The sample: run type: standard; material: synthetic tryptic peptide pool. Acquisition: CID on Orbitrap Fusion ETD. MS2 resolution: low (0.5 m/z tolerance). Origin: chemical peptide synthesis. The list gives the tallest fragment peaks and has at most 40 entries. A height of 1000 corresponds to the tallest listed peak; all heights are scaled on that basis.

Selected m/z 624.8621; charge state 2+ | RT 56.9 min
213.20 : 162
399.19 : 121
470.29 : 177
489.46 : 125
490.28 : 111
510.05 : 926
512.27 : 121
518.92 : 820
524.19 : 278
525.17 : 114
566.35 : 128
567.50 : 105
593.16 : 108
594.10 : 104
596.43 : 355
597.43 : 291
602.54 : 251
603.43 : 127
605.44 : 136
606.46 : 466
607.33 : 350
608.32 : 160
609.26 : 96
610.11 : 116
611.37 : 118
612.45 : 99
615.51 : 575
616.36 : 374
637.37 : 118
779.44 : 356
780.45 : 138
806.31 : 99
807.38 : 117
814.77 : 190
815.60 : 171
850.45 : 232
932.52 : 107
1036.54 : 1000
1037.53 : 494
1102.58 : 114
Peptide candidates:
1. VIWAYWLGLK (confidence 99%)
Matched intensity: 43%
Neutral mass: 1247.710 Da
Termini: one end was not made by the enzyme
Order not fixed by the main ion series: V1-I2, Y5-L7, G8-L9
Assignments: 1036.54 [y8], 518.92 [y8^2], 615.51 [precursor-H2O^2], 1037.53 [y8+i], 779.44 [y6], 850.45 [y7], 470.29 [b4], 213.20 [b2], 780.45 [y6+i], 399.19 [b3], 1102.58 [b9], 932.52 [b7]